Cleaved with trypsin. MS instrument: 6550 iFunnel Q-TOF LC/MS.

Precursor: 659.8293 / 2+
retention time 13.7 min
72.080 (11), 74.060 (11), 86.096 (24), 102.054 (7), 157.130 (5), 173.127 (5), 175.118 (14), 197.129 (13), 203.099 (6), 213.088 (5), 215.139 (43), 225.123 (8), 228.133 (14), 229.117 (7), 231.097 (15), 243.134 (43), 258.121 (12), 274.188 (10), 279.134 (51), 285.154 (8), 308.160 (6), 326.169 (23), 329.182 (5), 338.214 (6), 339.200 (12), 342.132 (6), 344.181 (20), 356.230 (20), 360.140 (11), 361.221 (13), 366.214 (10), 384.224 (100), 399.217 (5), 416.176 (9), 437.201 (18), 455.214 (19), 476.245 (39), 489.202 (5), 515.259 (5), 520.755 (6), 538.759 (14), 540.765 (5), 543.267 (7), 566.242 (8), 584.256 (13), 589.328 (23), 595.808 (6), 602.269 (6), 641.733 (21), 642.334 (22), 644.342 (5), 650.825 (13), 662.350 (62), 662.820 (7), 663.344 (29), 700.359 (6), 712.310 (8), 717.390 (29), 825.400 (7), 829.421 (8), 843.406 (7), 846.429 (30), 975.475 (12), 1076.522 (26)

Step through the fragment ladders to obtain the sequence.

Precursor m/z = 659.8293, charge = 2+, neutral mass = 1317.644 Da.

Here is the y series, read from the C-terminus and starting from water plus a proton (19.018):
y1 175.118: +156.100 = R
y2 274.188: +99.070 = V
y3 361.221: +87.033 = S
y4 476.245: +115.024 = D
y5 589.328: +113.083 = L/I
y6 717.390: +128.062 = Q
y7 846.429: +129.039 = E
y8 975.475: +129.046 = E
y9 1076.522: +101.047 = T
The whole peptide (MH+) lies 242.13 above the last y ion, matching tentatively E + L/I, or K + N, order unknown

With a proton (1.007) as the starting point, the b ladder from the N-terminus reads:
b2 243.134: +242.127 = tentatively E + L/I, or K + N, order unknown
b3 344.181: +101.047 = T
b5 602.269: +258.088 = a mass that would fit E + E
b7 843.406: +241.137 = tentatively L/I + Q, order unknown

Reading, N- to C-terminus: [242.127 Da]TEEQLDSVR (unresolved stretches are given as masses). L stands for leucine or isoleucine, which have the same mass.

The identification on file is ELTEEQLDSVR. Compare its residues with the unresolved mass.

Gap 242.127 -> EL (242.127)
The peptide's calculated mass is 1317.641 Da.

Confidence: high, 90%
Peak assignments: 72.080 [immonium V] | 74.060 [immonium T] | 86.096 [immonium L/I] | 102.054 [a1] | 175.118 [y1] | 213.088 [internal TE-H2O] | 215.139 [a2] | 225.123 [b2-H2O] | 229.117 [internal LD] | 231.097 [internal TE] | 243.134 [b2] | 274.188 [y2] | 326.169 [b3-H2O] | 344.181 [b3] | 360.140 [internal TEE] | 361.221 [y3] | 455.214 [b4-H2O] | 476.245 [y4] | 538.759 [y9 2+] | 584.256 [b5-H2O] | 589.328 [y5] | 602.269 [b5] | 650.825 [precursor-H2O 2+] | 700.359 [y6-NH3] | 712.310 [b6-H2O] | 717.390 [y6] | 825.400 [b7-H2O] | 843.406 [b7] | 846.429 [y7] | 975.475 [y8] | 1076.522 [y9]